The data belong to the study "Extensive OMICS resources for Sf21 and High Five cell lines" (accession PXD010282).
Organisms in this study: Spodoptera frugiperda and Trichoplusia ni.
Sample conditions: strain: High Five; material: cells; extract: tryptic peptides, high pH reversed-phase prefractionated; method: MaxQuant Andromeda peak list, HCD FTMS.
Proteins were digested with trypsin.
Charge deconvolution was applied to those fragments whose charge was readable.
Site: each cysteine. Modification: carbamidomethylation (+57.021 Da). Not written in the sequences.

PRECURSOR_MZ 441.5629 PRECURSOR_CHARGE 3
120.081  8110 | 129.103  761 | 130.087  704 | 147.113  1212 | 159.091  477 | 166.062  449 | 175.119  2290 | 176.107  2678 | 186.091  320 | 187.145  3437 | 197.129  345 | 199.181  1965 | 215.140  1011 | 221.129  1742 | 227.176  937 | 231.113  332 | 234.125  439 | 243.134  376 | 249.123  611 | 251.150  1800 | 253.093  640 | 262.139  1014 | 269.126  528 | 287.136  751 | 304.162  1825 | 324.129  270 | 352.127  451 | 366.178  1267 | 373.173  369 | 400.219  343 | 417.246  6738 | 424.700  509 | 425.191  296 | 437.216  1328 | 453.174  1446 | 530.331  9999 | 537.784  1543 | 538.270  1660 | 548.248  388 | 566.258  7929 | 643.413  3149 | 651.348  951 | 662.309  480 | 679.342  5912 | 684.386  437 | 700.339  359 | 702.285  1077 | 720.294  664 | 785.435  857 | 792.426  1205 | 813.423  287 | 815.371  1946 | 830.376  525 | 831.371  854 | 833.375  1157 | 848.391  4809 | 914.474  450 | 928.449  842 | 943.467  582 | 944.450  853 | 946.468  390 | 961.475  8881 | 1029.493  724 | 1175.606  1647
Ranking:
* FTILWRDEDK: almost certain
Chemical formula: C61H91N15O18
Explained intensity: 33%
Bonds covered: 7 of 9
From protein: Peroxisomal N(1)-acetyl-spermine/spermidine oxidase-like (LOC113493827, A0A7E5VH54)
Protein positions: 306-315
Precursor neutral mass: 1321.667 Da
Identified fragments: immonium F = 120.081; y1-H2O = 129.103; y1-NH3 = 130.087; y1 = 147.113; immonium W = 159.091; a2 = 221.129; b2-H2O = 231.113; b2 = 249.123; y2 = 262.139; y3-H2O = 373.173; y6++ = 424.700; y8++ = 537.784; y5 = 662.309; y6-H2O = 830.376; y6-NH3 = 831.371; y6 = 848.391; y7-H2O = 943.467; y7-NH3 = 944.450; y7 = 961.475; y9 = 1175.606